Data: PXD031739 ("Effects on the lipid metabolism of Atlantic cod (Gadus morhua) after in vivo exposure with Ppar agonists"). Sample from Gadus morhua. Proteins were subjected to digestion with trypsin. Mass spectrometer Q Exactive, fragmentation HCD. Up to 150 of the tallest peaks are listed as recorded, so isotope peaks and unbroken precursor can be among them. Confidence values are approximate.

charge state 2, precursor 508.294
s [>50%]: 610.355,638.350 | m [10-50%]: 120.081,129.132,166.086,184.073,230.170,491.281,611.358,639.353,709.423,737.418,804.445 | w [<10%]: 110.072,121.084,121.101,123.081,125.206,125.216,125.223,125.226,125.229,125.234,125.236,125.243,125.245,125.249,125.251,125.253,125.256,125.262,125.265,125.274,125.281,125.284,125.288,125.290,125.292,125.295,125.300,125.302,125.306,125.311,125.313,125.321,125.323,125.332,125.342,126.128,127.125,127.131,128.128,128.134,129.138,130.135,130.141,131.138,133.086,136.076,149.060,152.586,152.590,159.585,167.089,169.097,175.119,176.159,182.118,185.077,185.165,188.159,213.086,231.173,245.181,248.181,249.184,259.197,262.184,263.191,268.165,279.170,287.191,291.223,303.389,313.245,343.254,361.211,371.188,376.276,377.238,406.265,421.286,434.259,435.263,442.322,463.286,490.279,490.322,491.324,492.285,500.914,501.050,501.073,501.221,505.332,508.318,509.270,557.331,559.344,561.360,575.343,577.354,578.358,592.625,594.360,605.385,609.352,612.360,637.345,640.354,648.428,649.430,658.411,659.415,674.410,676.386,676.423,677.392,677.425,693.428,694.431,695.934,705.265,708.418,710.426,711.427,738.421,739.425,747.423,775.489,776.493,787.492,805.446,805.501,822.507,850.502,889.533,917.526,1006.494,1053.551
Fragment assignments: [(120.081, "imm. F"), (121.084, "imm. F isotope"), (126.128, "reporter ion"), (127.125, "reporter ion"), (127.131, "reporter ion"), (128.128, "reporter ion"), (128.134, "reporter ion"), (129.132, "reporter ion"), (129.138, "reporter ion"), (130.135, "reporter ion"), (130.141, "reporter ion"), (131.138, "reporter ion"), (166.086, "y1+"), (167.089, "y1+ isotope"), (230.170, "cleaved tag"), (231.173, "cleaved tag isotope"), (259.197, "a1+"), (279.170, "y2+"), (287.191, "b1+"), (406.265, "a2+"), (434.259, "b2+"), (435.263, "b2+ isotope"), (463.286, "a3+"), (491.281, "b3+"), (492.285, "b3+ isotope"), (610.355, "a4+"), (611.358, "a4+ isotope"), (612.360, "a4+ 2nd isotope"), (638.350, "b4+"), (639.353, "b4+ isotope"), (640.354, "b4+ 2nd isotope"), (709.423, "a5+"), (710.426, "a5+ isotope"), (711.427, "a5+ 2nd isotope"), (737.418, "b5+"), (738.421, "b5+ isotope"), (739.425, "b5+ 2nd isotope"), (822.507, "a6+"), (850.502, "b6+")]
Plausible peptides: {"[TMT6plex]-GFGFVLF": "very likely"}
Elemental formula: C50[13C]4H75N8[15N]O10
Matched intensity: 69%
Bond coverage: 6 of 6
Measured neutral mass: 1014.573 Da
Termini: one end was not made by the enzyme
Residues whose order the peaks leave open: none